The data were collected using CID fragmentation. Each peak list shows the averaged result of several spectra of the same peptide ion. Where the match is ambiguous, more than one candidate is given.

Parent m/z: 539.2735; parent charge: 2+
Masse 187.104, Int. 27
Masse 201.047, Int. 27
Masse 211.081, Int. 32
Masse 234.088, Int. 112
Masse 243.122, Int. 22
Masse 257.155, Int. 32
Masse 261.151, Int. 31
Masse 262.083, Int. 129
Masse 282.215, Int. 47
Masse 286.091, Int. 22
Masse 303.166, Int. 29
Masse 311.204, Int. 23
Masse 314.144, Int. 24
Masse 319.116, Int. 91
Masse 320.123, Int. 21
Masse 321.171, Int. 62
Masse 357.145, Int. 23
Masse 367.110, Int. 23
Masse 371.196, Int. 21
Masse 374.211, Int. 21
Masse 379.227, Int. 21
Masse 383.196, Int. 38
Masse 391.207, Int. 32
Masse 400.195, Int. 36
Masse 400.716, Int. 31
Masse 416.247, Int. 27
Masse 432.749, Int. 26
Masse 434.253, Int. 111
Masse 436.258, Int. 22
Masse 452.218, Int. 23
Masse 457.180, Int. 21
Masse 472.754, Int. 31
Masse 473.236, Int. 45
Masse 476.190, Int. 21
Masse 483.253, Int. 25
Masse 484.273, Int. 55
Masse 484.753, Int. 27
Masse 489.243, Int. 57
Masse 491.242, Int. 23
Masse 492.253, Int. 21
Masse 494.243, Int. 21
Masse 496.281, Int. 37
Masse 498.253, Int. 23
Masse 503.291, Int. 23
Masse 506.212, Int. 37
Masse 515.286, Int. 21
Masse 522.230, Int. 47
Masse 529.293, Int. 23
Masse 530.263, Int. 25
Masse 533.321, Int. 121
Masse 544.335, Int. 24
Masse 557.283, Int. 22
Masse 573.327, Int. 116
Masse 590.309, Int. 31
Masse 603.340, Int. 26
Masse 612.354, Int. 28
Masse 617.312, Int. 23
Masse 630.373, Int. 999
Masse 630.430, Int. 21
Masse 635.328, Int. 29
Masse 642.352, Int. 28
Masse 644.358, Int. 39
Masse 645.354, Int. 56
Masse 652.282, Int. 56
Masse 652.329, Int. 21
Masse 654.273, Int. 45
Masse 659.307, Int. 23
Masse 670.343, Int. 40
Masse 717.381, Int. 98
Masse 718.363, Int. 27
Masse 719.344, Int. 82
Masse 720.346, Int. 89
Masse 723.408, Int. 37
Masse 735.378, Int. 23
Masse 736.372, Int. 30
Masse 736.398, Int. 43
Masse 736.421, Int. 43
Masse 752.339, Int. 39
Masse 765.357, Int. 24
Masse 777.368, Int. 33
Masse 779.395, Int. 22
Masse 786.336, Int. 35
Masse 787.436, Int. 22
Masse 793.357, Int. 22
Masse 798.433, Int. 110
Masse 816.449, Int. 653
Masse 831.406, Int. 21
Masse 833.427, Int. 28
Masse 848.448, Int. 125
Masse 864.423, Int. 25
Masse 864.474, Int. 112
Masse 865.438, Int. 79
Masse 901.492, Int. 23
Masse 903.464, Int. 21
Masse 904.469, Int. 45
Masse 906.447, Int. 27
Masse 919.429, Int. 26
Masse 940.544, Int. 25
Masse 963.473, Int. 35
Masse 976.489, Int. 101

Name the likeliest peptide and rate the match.
  TC[Carbamidomethyl]WPVLSSK, near certain, 99%

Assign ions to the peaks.
321.171 -> y3 | 434.253 -> y4 | 533.321 -> y5 | 630.373 -> y6 | 816.449 -> y7 | 976.489 -> y8 | 262.083 -> b2 | 303.166 -> y3-H2O | 416.247 -> y4-H2O | 612.354 -> y6-H2O | 798.433 -> y7-H2O | 234.088 -> a2 | 530.263 -> prec-H2O++ | 383.196 -> int. WPV | 484.273 -> int. PVLSS | 496.281 -> int. WPVL

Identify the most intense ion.
Ion: y6. m/z: 630.373. Corresponds to the last 6 residues (PVLSSK), charge 1+.

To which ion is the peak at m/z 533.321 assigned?
m/z 533.321: y5, the last 5 residues (VLSSK), charge 1+.

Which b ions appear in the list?
b2.